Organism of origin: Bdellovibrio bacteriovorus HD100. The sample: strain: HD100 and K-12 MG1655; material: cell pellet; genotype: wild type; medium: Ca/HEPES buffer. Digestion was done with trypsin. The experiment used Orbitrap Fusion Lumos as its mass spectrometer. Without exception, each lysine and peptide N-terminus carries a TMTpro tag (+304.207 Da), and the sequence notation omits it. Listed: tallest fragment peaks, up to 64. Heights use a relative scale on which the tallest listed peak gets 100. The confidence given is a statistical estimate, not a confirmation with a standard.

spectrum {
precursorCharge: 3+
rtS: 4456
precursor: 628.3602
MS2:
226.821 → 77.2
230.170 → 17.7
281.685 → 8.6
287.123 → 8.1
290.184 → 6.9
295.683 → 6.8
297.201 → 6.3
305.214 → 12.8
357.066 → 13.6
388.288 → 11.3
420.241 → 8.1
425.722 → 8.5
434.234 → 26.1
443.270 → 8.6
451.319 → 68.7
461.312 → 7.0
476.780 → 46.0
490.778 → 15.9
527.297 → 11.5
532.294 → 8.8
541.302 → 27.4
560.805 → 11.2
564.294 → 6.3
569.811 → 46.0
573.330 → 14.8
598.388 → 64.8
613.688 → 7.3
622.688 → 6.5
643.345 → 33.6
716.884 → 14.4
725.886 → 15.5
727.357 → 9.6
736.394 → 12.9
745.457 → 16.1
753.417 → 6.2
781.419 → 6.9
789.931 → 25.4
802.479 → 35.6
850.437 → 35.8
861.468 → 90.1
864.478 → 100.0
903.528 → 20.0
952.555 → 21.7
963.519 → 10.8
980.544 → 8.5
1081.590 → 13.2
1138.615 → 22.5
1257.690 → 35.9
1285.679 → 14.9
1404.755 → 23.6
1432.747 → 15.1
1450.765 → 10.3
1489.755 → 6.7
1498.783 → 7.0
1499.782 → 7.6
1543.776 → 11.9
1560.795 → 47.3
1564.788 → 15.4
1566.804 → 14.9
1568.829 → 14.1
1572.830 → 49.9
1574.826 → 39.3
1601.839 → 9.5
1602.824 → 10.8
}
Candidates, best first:
1. REYNLTGFFK	99%
Chemical formula: C76[13C]14H137N17[15N]4O22
Backbone bonds with an ion: 9 of 9
From protein: Hydroxymethylbilane synthase (hemC, Q6MHU0)
Species: Bdellovibrio bacteriovorus
Precursor neutral mass: 1882.059 Da
Annotated peaks: 295.683: b(2)++; 305.214: cleaved tag; 425.722: b(4)-NH3++; 434.234: b(4)++; 451.319: y(1)+; 461.312: b(1)+; 490.778: b(5)++; 532.294: b(6)-H2O++; 541.302: b(6)++; 560.805: b(7)-H2O++; 569.811: b(7)++; 573.330: b(2)-NH3+; 598.388: y(2)+; 622.688: parent-NH3+++; 643.345: b(8)++; 716.884: b(9)++; 736.394: b(3)-NH3+; 745.457: y(3)+; 753.417: b(3)+; 802.479: y(4)+; 850.437: b(4)-NH3+; 903.528: y(5)+; 952.555: a(5)+; 963.519: b(5)-NH3+; 980.544: b(5)+; 1081.590: b(6)+; 1138.615: b(7)+; 1257.690: a(8)+; 1285.679: b(8)+; 1404.755: y(9)-H2O+; 1432.747: b(9)+